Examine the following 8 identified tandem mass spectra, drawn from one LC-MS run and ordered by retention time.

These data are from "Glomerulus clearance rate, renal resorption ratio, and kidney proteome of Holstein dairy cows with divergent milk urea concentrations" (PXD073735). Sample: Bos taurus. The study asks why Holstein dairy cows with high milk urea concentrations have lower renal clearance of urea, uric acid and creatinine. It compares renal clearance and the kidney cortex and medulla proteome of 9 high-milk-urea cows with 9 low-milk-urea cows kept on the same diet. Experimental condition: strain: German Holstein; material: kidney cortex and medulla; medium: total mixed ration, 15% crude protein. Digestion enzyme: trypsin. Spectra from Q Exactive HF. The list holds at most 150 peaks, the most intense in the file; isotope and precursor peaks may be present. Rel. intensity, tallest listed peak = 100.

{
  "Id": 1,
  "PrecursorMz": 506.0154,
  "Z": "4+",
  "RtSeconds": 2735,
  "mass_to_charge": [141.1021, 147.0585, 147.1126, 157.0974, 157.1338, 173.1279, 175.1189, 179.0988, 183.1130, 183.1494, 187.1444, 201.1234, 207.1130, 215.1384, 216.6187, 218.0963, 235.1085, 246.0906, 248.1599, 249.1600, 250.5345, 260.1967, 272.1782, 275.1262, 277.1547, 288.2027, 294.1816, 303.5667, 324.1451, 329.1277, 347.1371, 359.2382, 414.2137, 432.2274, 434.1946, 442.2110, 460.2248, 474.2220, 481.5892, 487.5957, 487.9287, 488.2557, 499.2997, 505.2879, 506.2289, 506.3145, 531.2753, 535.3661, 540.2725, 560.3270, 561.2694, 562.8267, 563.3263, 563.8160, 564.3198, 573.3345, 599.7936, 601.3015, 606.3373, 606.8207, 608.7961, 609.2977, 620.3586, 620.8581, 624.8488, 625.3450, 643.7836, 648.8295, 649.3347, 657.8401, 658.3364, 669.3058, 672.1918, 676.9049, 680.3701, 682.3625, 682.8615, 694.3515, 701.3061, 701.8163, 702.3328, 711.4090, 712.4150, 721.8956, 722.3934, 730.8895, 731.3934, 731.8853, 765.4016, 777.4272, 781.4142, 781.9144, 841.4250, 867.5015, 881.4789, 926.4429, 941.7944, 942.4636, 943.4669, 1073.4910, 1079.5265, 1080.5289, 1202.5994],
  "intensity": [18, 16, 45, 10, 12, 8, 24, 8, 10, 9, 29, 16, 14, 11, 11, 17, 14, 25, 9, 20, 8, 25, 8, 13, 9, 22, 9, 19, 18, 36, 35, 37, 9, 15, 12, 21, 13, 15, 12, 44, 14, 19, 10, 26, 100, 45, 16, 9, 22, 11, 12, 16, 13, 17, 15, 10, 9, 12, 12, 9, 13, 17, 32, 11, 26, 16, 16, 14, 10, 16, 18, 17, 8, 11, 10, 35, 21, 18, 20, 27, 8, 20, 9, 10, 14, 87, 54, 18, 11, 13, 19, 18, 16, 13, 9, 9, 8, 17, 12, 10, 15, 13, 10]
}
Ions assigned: 147.1126 y1 | 260.1967 y2 | 560.3270 y9^2 | 624.8488 y10^2 | 682.3625 y11^2 | 730.8895 y12^2 | 487.5957 y12^3 | 781.4142 y13^2 | 246.0906 b2 | 347.1371 b3 | 460.2248 b4 | 561.2694 b5 | 329.1277 b3-H2O | 442.2110 b4-H2O | 147.0585 a1 | 218.0963 a2 | 432.2274 a4 | 487.9287 y12^3 isotope | 625.3450 y10^2 isotope | 682.8615 y11^2 isotope | 731.3934 y12^2 isotope | 781.9144 y13^2 isotope
Suggested sequence: C(pam)ATITPDEARVEEFKLK
Estimated probability: 0.99
Precursor neutral mass: 2020.032 Da

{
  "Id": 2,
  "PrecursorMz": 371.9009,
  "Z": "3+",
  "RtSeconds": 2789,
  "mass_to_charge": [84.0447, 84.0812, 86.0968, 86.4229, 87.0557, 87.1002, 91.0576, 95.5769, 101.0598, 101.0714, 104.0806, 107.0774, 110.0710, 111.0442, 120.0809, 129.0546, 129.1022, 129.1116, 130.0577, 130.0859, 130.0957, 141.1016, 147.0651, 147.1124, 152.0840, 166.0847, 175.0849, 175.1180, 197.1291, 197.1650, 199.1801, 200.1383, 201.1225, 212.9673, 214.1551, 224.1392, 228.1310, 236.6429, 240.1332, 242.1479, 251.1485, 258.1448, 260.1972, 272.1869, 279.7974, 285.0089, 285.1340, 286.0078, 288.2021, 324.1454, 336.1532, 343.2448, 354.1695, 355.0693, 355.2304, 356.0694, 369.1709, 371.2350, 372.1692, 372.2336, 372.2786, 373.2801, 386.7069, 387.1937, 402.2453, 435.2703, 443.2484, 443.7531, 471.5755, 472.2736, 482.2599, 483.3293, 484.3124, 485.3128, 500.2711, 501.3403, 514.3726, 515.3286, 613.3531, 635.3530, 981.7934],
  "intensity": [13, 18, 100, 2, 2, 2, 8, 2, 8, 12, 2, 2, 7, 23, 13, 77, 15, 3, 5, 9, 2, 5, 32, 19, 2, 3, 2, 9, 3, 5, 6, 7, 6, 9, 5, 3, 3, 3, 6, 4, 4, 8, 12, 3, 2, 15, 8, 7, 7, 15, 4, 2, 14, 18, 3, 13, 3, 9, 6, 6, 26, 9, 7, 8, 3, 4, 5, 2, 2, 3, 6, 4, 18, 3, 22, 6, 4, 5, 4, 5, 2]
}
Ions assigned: 147.1124 y1 | 260.1972 y2 | 501.3403 y4 | 258.1448 b2 | 500.2711 b4 | 613.3531 b5 | 129.1022 y1-H2O | 130.0859 y1-NH3 | 483.3293 y4-H2O | 484.3124 y4-NH3 | 240.1332 b2-H2O | 482.2599 b4-H2O | 472.2736 a4 | 84.0447 imm E-H2O | 84.0812 imm K-NH3 | 86.0968 imm L/I | 101.0714 imm Q | 87.1002 imm L/I isotope | 485.3128 y4-NH3 isotope
Suggested sequence: KEEILQILK
Estimated probability: 0.99
Precursor neutral mass: 1112.681 Da

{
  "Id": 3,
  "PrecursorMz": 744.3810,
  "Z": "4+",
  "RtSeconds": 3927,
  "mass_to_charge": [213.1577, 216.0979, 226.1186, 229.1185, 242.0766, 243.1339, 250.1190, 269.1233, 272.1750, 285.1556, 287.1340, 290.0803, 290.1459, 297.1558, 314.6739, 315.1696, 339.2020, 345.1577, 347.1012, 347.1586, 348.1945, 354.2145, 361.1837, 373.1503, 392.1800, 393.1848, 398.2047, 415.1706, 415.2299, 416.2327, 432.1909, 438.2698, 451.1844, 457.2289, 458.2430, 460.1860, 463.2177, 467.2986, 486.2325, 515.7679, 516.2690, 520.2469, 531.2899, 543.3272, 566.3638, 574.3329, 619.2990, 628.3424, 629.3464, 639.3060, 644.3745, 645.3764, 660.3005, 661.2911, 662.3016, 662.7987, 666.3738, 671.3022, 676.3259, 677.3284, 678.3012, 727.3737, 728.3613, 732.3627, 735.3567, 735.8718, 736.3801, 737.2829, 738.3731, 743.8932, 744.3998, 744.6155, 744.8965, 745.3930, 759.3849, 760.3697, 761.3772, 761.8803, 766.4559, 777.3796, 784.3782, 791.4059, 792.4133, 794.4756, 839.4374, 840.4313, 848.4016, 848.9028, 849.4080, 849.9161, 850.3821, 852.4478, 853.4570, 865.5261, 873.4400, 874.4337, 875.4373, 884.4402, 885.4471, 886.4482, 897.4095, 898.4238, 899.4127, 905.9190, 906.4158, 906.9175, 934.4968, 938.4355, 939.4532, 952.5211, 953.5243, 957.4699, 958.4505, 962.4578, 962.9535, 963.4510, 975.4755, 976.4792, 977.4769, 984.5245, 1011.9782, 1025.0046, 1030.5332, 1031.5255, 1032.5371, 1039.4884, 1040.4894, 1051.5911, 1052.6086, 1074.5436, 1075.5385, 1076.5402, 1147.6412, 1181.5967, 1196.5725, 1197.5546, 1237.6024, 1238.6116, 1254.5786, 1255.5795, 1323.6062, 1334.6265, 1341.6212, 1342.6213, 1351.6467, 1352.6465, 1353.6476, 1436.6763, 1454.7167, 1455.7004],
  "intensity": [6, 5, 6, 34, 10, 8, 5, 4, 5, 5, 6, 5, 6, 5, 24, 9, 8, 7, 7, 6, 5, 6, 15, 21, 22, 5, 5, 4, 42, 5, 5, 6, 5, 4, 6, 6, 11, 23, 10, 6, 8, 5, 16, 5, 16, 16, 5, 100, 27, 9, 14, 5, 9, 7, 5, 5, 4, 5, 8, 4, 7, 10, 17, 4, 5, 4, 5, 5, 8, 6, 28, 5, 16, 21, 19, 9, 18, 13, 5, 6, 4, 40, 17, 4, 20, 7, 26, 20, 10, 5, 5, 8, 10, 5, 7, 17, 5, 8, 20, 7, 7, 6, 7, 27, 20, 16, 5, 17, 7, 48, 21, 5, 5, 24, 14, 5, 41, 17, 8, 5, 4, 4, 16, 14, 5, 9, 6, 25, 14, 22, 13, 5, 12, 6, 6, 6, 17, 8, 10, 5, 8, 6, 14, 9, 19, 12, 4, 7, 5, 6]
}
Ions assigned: 415.2299 y4 | 543.3272 y5 | 644.3745 y6 | 759.3849 y7 | 874.4337 y8 | 975.4755 y9 | 1074.5436 y10 | 1237.6024 y11 | 619.2990 y11^2 | 1351.6467 y12 | 676.3259 y12^2 | 761.3772 y14^2 | 848.4016 y15^2 | 905.9190 y16^2 | 962.4578 y17^2 | 1011.9782 y18^2 | 736.3801 y20^3 | 373.1503 b3 | 486.2325 b4 | 839.4374 b8 | 952.5211 b9 | 1051.5911 b10 | 727.3737 b13^2 | 398.2047 y4-NH3 | 957.4699 y9-H2O | 958.4505 y9-NH3 | 1334.6265 y12-NH3 | 897.4095 y16-NH3^2 | 934.4968 b9-H2O | 1147.6412 b11-NH3 | 574.3329 b11-NH3^2 | 345.1577 a3 | 213.1577 int(IV) | 226.1186 int(PGA) | 269.1233 int(PNG) | 285.1556 int(GIN) | 290.0803 int(DC(pam)) | 339.2020 int(PGAI) | 347.1012 int(DC(pam)G) | 354.2145 int(KPGA) | 438.2698 int(PGAIV) | 460.1860 int(IDC(pam)G) | 416.2327 y4 isotope | 645.3764 y6 isotope | 761.8803 y14^2 isotope | 848.9028 y15^2 isotope | 849.4080 y15^2 2nd isotope | 849.9161 y15^2 3rd isotope | 875.4373 y8 isotope | 906.4158 y16^2 isotope | 906.9175 y16^2 2nd isotope | 953.5243 b9 isotope | 962.9535 y17^2 isotope | 963.4510 y17^2 2nd isotope | 976.4792 y9 isotope | 977.4769 y9 2nd isotope | 1075.5385 y10 isotope | 1076.5402 y10 2nd isotope | 1238.6116 y11 isotope | 1352.6465 y12 isotope | 1353.6476 y12 2nd isotope
Suggested sequence: GEWIKPGAIVIDC(pam)GINYVTDDTKPNGK
Estimated probability: 0.99
Precursor neutral mass: 2973.495 Da
Likely also present: DLYANTVLSGGTTM(ox)YPGIADR (3+, m/z 744.35): 229.1185 b2 | 290.1459 y2 | 361.1837 y3 | 392.1800 b3 | 463.2177 b4 | 531.2899 y5 | 628.3424 y6 | 777.3796 b7 | 791.4059 y7 | 938.4355 y8 | 1039.4884 y9 | 1197.5546 y11 | 1254.5786 y12

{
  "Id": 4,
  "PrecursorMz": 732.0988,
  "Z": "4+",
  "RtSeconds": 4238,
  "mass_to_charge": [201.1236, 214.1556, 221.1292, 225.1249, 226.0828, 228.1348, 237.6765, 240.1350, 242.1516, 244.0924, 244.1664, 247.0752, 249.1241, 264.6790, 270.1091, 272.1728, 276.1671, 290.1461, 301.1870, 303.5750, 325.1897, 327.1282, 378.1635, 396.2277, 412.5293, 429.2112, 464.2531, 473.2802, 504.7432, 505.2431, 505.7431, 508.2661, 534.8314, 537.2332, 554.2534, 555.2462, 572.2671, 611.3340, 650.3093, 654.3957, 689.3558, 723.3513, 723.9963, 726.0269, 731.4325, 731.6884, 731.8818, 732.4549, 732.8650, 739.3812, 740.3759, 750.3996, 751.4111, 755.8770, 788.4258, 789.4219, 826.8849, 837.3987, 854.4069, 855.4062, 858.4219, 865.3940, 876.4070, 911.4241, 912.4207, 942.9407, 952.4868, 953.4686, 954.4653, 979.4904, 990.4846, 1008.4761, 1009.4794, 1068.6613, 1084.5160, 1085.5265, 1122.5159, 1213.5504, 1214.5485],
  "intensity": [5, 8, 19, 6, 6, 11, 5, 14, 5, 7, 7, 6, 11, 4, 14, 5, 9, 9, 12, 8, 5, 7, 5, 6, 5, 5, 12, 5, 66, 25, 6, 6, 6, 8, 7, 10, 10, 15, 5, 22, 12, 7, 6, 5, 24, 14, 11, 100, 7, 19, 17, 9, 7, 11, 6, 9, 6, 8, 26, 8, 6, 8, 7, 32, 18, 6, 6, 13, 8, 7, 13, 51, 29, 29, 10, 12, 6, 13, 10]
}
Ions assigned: 244.1664 y2 | 301.1870 y3 | 464.2531 y4 | 739.3812 y7 | 854.4069 y8 | 911.4241 y9 | 1008.4761 y10 | 504.7432 y10^2 | 1122.5159 y11 | 242.1516 b2 | 572.2671 b5 | 990.4846 y10-H2O | 225.1249 b2-NH3 | 554.2534 b5-H2O | 555.2462 b5-NH3 | 214.1556 a2 | 201.1236 int(SL) | 226.0828 int(EN-H2O) | 228.1348 int(LN) | 244.0924 int(EN) | 270.1091 int(PGD) | 325.1897 int(LNP) | 327.1282 int(PGDG) | 429.2112 int(WEL) | 505.2431 y10^2 isotope | 505.7431 y10^2 2nd isotope | 855.4062 y8 isotope | 912.4207 y9 isotope | 1009.4794 y10 isotope
Suggested sequence: QLENSLNDFGEKWELNPGDGAFYGPK
Estimated probability: 0.90
Precursor neutral mass: 2924.366 Da

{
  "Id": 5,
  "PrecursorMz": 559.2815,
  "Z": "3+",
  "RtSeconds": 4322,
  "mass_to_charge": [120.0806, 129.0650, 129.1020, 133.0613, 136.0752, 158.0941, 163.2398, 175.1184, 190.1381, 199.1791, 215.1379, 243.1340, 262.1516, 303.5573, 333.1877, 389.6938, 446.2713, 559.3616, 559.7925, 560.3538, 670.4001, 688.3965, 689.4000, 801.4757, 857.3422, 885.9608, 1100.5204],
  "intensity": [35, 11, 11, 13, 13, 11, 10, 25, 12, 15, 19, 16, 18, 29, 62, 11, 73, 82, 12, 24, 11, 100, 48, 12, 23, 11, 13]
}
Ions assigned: 175.1184 y1 | 262.1516 y2 | 333.1877 y3 | 446.2713 y4 | 688.3965 y6 | 801.4757 y7 | 129.0650 b2 | 857.3422 b9-H2O | 158.0941 a3 | 215.1379 int(IE-CO) | 243.1340 int(IE) | 689.4000 y6 isotope
Suggested sequence: GAGTDEGC(pam)LIEILASR
Estimated probability: 0.90
Precursor neutral mass: 1674.823 Da

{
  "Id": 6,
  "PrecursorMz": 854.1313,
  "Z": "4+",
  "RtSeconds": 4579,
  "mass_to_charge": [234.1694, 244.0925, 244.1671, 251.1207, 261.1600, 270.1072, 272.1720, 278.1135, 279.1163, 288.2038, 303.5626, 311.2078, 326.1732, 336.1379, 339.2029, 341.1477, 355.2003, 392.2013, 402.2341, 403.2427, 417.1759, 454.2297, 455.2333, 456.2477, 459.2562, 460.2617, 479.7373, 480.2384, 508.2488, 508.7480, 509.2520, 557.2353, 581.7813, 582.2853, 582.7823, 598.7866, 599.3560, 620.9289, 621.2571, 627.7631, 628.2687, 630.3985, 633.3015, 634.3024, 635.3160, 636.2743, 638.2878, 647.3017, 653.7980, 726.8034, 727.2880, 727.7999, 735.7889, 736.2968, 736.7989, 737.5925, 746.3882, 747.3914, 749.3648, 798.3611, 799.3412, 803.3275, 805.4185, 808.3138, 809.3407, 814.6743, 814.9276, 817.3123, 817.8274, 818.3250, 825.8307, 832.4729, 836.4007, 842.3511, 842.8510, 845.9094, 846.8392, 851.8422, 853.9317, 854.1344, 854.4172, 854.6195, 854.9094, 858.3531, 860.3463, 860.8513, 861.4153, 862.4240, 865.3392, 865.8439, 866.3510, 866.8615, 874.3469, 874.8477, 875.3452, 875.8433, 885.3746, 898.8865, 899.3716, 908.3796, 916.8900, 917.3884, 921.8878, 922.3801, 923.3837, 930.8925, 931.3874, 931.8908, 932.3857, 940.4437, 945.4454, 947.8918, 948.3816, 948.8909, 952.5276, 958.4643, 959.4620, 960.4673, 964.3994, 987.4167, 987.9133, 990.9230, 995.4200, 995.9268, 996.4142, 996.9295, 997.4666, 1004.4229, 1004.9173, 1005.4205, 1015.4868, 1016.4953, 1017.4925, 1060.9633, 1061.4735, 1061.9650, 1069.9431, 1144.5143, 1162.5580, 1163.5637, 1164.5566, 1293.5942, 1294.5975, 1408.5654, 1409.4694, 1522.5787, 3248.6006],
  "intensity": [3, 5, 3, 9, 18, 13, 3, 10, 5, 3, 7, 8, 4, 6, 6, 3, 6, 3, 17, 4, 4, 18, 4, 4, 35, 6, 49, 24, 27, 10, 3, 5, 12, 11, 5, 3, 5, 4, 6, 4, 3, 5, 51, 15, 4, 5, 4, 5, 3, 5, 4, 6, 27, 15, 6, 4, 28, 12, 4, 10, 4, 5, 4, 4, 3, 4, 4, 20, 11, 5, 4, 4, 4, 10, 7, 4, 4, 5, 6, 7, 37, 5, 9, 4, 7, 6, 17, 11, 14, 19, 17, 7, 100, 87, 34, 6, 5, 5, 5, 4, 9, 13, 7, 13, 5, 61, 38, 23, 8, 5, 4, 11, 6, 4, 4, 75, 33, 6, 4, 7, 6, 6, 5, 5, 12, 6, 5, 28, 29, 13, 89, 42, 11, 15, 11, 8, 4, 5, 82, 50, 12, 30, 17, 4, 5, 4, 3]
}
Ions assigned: 402.2341 y4 | 459.2562 y5 | 633.3015 y6 | 746.3882 y7 | 861.4153 y8 | 958.4643 y9 | 479.7373 y9^2 | 1015.4868 y10 | 508.2488 y10^2 | 1162.5580 y11 | 581.7813 y11^2 | 1293.5942 y12 | 647.3017 y12^2 | 261.1600 b2 | 599.3560 b6 | 1004.4229 b18^2 | 1060.9633 b19^2 | 995.4200 b18-H2O^2 | 854.1344 precursor^4 | 244.0925 int(DQ) | 251.1207 int(MF-CO) | 270.1072 int(GPD) | 278.1135 int(YN) | 279.1163 int(MF) | 326.1732 int(PDI) | 336.1379 int(MFG) | 339.2029 int(PAGL) | 392.2013 int(IMF) | 417.1759 int(FGPD) | 454.2297 int(PAGLD) | 557.2353 int(PDIC(pam)G) | 582.2853 int(PAGLDQ) | 455.2333 int(PAGLD) isotope | 460.2617 y5 isotope | 480.2384 y9^2 isotope | 508.7480 y10^2 isotope | 509.2520 y10^2 2nd isotope | 634.3024 y6 isotope | 747.3914 y7 isotope | 862.4240 y8 isotope | 959.4620 y9 isotope | 960.4673 y9 2nd isotope | 995.9268 b18-H2O^2 isotope | 1004.9173 b18^2 isotope | 1005.4205 b18^2 2nd isotope | 1016.4953 y10 isotope | 1017.4925 y10 2nd isotope | 1061.4735 b19^2 isotope | 1163.5637 y11 isotope | 1294.5975 y12 isotope
Suggested sequence: LFPAGLDQTDM(ox)HGDSEYNIMFGPDIC(pam)GPGTK
Estimated probability: 0.90
Precursor neutral mass: 3412.496 Da

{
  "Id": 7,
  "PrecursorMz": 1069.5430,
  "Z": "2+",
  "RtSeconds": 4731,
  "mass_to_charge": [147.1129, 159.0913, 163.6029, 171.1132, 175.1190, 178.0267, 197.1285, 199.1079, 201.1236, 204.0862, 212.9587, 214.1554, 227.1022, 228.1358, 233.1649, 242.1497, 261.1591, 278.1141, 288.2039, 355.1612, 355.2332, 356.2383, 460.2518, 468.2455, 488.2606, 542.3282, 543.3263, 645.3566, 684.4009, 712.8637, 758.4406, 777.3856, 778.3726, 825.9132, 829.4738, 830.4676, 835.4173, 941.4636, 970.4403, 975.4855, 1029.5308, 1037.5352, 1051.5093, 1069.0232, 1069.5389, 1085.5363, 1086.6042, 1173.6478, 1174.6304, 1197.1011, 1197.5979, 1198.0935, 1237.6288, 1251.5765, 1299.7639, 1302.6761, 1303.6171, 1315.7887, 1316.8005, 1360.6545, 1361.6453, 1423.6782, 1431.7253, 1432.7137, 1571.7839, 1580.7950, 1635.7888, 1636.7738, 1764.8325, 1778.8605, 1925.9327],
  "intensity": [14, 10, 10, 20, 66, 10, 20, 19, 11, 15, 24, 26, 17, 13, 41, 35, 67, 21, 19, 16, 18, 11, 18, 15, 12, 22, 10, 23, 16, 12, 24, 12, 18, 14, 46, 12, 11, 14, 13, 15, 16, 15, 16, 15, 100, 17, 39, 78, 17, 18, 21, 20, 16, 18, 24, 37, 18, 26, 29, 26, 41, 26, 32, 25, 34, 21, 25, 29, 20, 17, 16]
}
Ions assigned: 175.1190 y1 | 645.3566 y5 | 758.4406 y6 | 829.4738 y7 | 1173.6478 y11 | 1431.7253 y13 | 1635.7888 y15 | 1764.8325 y16 | 261.1591 b2 | 1571.7839 y15-CH4SO | 233.1649 a2 | 1037.5352 precursor-CH4SO^2 | 1069.5389 precursor^2
Suggested sequence: FLIEGM(ox)EESGSLALEELVR
Estimated probability: 0.99
Precursor neutral mass: 2137.071 Da

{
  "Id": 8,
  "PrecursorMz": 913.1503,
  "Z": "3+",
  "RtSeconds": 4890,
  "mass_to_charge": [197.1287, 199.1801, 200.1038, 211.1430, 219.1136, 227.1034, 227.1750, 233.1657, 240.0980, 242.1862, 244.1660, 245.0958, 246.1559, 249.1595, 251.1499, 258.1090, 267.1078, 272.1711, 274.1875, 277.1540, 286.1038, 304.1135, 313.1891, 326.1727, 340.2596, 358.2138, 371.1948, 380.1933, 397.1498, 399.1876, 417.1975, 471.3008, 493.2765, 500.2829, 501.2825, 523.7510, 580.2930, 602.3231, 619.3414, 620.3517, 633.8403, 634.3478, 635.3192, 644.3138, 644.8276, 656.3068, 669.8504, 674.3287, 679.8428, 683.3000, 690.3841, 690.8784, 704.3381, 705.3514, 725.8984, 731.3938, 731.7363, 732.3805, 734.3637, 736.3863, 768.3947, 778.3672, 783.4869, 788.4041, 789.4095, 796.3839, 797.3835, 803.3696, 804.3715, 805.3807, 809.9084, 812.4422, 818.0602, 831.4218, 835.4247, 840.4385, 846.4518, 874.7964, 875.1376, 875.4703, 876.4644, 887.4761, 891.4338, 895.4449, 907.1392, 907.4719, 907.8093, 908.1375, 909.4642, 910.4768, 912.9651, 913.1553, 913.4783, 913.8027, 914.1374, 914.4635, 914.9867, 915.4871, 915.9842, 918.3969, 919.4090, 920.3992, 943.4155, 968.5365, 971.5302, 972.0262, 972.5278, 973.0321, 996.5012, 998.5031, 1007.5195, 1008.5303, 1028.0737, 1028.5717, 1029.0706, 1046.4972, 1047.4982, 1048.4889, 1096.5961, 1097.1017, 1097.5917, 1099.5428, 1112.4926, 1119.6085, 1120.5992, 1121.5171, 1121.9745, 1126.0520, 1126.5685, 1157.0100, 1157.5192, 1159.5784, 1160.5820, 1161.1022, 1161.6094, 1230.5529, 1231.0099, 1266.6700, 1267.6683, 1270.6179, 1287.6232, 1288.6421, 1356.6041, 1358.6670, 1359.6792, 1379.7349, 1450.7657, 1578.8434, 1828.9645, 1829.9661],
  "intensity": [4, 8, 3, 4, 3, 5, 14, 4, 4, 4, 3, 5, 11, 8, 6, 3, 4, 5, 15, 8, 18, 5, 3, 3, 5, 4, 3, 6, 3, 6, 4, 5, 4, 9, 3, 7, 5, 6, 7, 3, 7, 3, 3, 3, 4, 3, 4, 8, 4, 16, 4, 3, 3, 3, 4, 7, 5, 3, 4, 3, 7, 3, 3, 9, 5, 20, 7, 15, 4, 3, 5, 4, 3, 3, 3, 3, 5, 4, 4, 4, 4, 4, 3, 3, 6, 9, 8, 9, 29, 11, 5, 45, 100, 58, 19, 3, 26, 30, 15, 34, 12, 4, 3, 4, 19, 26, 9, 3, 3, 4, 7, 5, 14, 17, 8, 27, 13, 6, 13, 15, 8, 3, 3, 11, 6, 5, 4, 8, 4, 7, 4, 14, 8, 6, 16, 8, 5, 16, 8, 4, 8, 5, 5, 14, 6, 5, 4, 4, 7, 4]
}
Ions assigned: 274.1875 y2 | 500.2829 y4 | 674.3287 y5 | 803.3696 y6 | 918.3969 y7 | 1046.4972 y8 | 523.7510 y8^2 | 1159.5784 y9 | 580.2930 y9^2 | 1287.6232 y10 | 644.3138 y10^2 | 1358.6670 y11 | 679.8428 y11^2 | 736.3863 y12^2 | 809.9084 y13^2 | 1828.9645 y15 | 914.9867 y15^2 | 971.5302 y16^2 | 1028.0737 y17^2 | 1096.5961 y18^2 | 1161.1022 y19^2 | 304.1135 b3 | 417.1975 b4 | 683.3000 b6 | 796.3839 b7 | 909.4642 b8 | 1119.6085 b10 | 1266.6700 b11 | 633.8403 b11^2 | 1379.7349 b12 | 690.3841 b12^2 | 725.8984 b13^2 | 1578.8434 b14 | 1270.6179 y10-NH3 | 635.3192 y10-H2O^2 | 286.1038 b3-H2O | 399.1876 b4-H2O | 778.3672 b7-H2O | 907.1392 precursor-H2O^3 | 199.1801 int(LL-CO) | 200.1038 int(AQ) | 211.1430 int(LP) | 227.1034 int(PE) | 227.1750 int(LL) | 242.1862 int(LK) | 251.1499 int(HL) | 267.1078 int(EH) | 313.1891 int(LAQ) | 326.1727 int(PEV) | 358.2138 int(PLF) | 380.1933 int(IEH) | 493.2765 int(IEHL) | 501.2825 y4 isotope | 634.3478 b11^2 isotope | 797.3835 b7 isotope | 804.3715 y6 isotope | 805.3807 y6 2nd isotope | 907.4719 precursor-H2O^3 isotope | 907.8093 precursor-H2O^3 2nd isotope | 908.1375 precursor-H2O^3 3rd isotope | 915.4871 y15^2 isotope | 915.9842 y15^2 2nd isotope | 972.0262 y16^2 isotope | 972.5278 y16^2 2nd isotope | 973.0321 y16^2 3rd isotope | 1028.5717 y17^2 isotope | 1029.0706 y17^2 2nd isotope | 1047.4982 y8 isotope | 1097.1017 y18^2 isotope | 1160.5820 y9 isotope | 1267.6683 b11 isotope | 1359.6792 y11 isotope | 1829.9661 y15 isotope
Suggested sequence: DSTIEHLLPLFLAQLKDEC(pam)PEVR
Estimated probability: 0.99
Precursor neutral mass: 2736.429 Da